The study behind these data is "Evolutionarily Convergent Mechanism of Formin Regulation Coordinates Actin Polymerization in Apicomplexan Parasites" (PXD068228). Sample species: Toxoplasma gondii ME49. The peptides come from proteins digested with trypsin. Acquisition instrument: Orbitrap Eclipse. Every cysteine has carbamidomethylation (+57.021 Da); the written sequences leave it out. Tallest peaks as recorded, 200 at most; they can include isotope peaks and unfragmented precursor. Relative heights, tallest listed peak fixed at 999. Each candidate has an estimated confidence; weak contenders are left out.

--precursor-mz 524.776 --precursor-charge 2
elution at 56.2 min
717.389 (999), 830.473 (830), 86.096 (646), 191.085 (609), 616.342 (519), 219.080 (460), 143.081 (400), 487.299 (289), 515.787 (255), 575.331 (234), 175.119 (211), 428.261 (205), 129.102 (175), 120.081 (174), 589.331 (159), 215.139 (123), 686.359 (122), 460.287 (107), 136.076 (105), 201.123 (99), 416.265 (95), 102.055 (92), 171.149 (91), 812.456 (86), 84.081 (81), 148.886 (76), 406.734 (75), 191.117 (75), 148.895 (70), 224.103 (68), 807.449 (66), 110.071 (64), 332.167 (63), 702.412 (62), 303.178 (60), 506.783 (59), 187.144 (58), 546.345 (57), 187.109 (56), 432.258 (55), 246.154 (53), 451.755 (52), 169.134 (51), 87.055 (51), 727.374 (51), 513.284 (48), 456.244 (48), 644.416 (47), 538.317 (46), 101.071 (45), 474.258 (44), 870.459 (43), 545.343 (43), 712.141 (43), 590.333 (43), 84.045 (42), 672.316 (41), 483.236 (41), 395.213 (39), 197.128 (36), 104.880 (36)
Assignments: 175.119 y1 +R; 303.178 y2 +Q; 416.265 y3 +L; 487.299 y4 +A; 616.342 y5 +E; 717.389 y6 +T; 830.473 y7 +L; 219.080 b2 +SM; 332.167 b3 +L; 812.456 y7-H2O; 406.734 y7-H2O^2; 191.085 a2; 187.144 int(LT-CO); 197.128 int(LT-H2O); 215.139 int(LT); 84.045 immonium E-H2O; 86.096 immonium L/I; 101.071 immonium Q; 102.055 immonium E
Ranked matches:
  SMLTEALQR (confidence 99%)
Modifications: none | Formula: C43H77N13O15S | Calculated monoisotopic mass: 1047.5383 Da | Matched intensity: 59% | Bond coverage: 7 of 8 | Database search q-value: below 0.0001 | Protein's organism: Toxoplasma gondii | Neutral mass: 1047.537 Da | Residues the ladder does not order: S1-M2